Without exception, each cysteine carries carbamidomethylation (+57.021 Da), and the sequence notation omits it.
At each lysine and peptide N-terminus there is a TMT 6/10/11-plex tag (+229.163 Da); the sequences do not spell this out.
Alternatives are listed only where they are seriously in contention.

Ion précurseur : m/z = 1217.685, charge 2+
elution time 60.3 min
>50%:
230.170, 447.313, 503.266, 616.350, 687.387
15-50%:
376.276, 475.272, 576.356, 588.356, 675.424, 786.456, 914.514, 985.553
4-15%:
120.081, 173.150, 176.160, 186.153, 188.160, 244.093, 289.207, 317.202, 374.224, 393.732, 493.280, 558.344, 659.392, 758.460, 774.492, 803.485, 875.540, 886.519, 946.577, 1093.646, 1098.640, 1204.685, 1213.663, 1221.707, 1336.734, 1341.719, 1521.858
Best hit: SGELAVQALDQFATVVEAK
Confidence in the match: very high
Formula: C103[13C]8H182N24[15N]2O34 | Calculated mass: 2433.3521 Da | Cleavages seen: 18 of 18 | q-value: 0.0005 | Source protein: Very long-chain specific acyl-CoA dehydrogenase, mitochondrial (Acadvl, P50544) | Location: 533-551 | Taxon: Mus musculus | Observed mass: 2433.355 Da | Residues whose order the peaks leave open: none
Peak labels:
- 376.276: y1+
- 447.313: y2+
- 576.356: y3+
- 675.424: y4+
- 774.492: y5+
- 875.540: y6+
- 946.577: y7+
- 1093.646: y8+
- 1221.707: y9+
- 1336.734: y10+
- 317.202: b1+
- 374.224: b2+
- 503.266: b3+
- 616.350: b4+
- 687.387: b5+
- 786.456: b6+
- 914.514: b7+
- 985.553: b8+
- 1098.640: b9+
- 1213.663: b10+
- 1341.719: b11+
- 558.344: y3-H2O+
- 1204.685: y9-NH3+
- 289.207: a1+
- 475.272: a3+
- 588.356: a4+
- 659.392: a5+
- 758.460: a6+
- 886.519: a7+
- 244.093: int DQ
- 120.081: F immonium
- 230.170: intact tag

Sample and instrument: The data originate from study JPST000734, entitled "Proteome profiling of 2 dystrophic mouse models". The analysed material came from Mus musculus. Sample details: strain: C57BL/6 background; material: tibialis anterior muscle; health: mixed: healthy and Duchenne muscular dystrophy models; time: 80 weeks of age; multiplexed genotypes: wild type, mdx, mdx52 (3 mice each); fraction: IEF fraction 24. Protein digestion was performed with trypsin. Fragmentation was carried out by HCD, with Q Exactive as the instrument.